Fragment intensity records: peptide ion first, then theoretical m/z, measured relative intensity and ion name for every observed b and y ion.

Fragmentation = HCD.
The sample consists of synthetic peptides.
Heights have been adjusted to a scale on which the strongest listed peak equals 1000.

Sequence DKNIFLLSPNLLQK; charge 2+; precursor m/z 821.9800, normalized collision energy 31
pico 147.113 intens. 60 y1
pico 244.129 intens. 30 b2
pico 275.171 intens. 90 y2
pico 358.172 intens. 370 b3
pico 388.255 intens. 120 y3
pico 471.256 intens. 590 b4
pico 501.340 intens. 40 y4
pico 615.382 intens. 20 y5
pico 618.325 intens. 220 b5
pico 712.435 intens. 500 y6
pico 731.409 intens. 240 b6
pico 764.466 intens. 10 y13(2+)
pico 799.467 intens. 820 y7
pico 844.493 intens. 180 b7
pico 912.551 intens. 650 y8
pico 931.525 intens. 80 b8
pico 1025.635 intens. 490 y9
pico 1142.620 intens. 30 b10
pico 1172.704 intens. 1000 y10
pico 1255.704 intens. 30 b11
pico 1285.788 intens. 380 y11
pico 1368.789 intens. 20 b12

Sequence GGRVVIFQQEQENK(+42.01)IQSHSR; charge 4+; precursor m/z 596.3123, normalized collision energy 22
pico 235.148 intens. 120 b5(2+)
pico 365.224 intens. 230 b7(2+)
pico 423.550 intens. 30 y10(3+)
pico 429.253 intens. 360 b8(2+)
pico 469.288 intens. 170 b5
pico 493.283 intens. 230 b9(2+)
pico 506.270 intens. 50 y8(2+)
pico 509.250 intens. 50 y12(3+)
pico 551.936 intens. 90 y13(3+)
pico 557.804 intens. 100 b10(2+)
pico 570.791 intens. 180 y9(2+)
pico 582.372 intens. 590 b6
pico 590.316 intens. 240 b15(3+)
pico 600.959 intens. 210 y14(3+)
pico 634.821 intens. 550 y10(2+)
pico 638.654 intens. 40 y15(3+)
pico 699.342 intens. 640 y11(2+)
pico 729.441 intens. 260 b7
pico 763.371 intens. 1000 y12(2+)
pico 827.401 intens. 240 y13(2+)
pico 857.499 intens. 150 b8
pico 900.935 intens. 110 y14(2+)

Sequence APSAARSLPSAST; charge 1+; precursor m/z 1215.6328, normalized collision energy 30
pico 256.129 intens. 120 b3
pico 327.166 intens. 170 b4
pico 398.203 intens. 200 b5
pico 462.219 intens. 550 y5
pico 554.305 intens. 1000 b6
pico 575.304 intens. 100 y6
pico 641.337 intens. 660 b7
pico 754.421 intens. 570 b8
pico 889.474 intens. 90 y9
pico 938.505 intens. 170 b10
pico 960.511 intens. 150 y10
pico 1009.543 intens. 160 b11
pico 1047.543 intens. 740 y11
pico 1096.575 intens. 610 b12
pico 1144.596 intens. 180 y12

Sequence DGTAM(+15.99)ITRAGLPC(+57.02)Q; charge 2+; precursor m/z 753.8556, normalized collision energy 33
pico 147.076 intens. 130 y1
pico 173.056 intens. 10 b2
pico 274.103 intens. 70 b3
pico 307.107 intens. 350 y2
pico 345.140 intens. 30 b4
pico 404.160 intens. 1000 y3
pico 492.176 intens. 30 b5
pico 495.737 intens. 20 b10(2+)
pico 517.244 intens. 30 y4
pico 801.404 intens. 60 y7
pico 862.409 intens. 30 b8
pico 902.451 intens. 150 y8
pico 933.446 intens. 10 b9
pico 990.467 intens. 60 b10
pico 1015.535 intens. 110 y9
pico 1103.551 intens. 340 b11
pico 1162.571 intens. 30 y10
pico 1233.608 intens. 10 y11